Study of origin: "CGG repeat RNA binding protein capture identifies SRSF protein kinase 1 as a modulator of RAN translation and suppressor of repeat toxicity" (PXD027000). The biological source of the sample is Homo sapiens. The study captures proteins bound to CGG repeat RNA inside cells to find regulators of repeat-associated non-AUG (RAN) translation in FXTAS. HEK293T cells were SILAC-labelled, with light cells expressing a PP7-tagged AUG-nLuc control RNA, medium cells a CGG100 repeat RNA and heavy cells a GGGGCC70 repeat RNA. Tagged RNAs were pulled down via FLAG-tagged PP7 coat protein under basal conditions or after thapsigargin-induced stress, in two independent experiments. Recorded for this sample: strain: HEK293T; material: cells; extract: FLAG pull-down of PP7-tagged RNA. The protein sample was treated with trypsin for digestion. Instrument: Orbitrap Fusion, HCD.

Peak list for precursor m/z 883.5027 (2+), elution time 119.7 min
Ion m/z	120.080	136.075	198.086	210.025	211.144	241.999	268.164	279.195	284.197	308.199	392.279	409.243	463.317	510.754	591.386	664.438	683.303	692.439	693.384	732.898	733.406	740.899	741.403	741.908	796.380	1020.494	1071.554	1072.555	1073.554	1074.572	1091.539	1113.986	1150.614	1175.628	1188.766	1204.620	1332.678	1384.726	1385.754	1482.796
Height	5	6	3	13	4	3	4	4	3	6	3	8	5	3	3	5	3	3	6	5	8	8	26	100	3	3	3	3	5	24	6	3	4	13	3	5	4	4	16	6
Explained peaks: 741.908 is y13^2+, 1074.572 is y9, 1385.754 is y12, 1175.628 is y10, 733.406 is y13-17^2+, 409.243 is internal-PPLT, 693.384 is y12^2+, 1482.796 is y13, 308.199 is internal-LPP, 732.898 is y13-18^2+, 664.438 is a7, 463.317 is y4, 279.195 is y2, 211.144 is internal-LP, 268.164 is internal-GLP, 591.386 is b6, 692.439 is b7, 392.279 is y3, 284.197 is b3, 683.303 is internal-PEQQEA
Assignment: LGLPPLTPEQQEALQK(+4.03)
Reliability: strong, 90%
Runners-up: none in contention
Modified residues: a SILAC label on K16
Molecular formula: C79H128[2H]4N20O25
Monoisotopic mass: 1764.9924 Da
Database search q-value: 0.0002
Source protein: Poly(U)-binding-splicing factor PUF60 (PUF60, Q9UHX1)
Location: 54-69
Residues whose order the peaks leave open: L1-L3, P5-L6, P8-E12, Q15-K16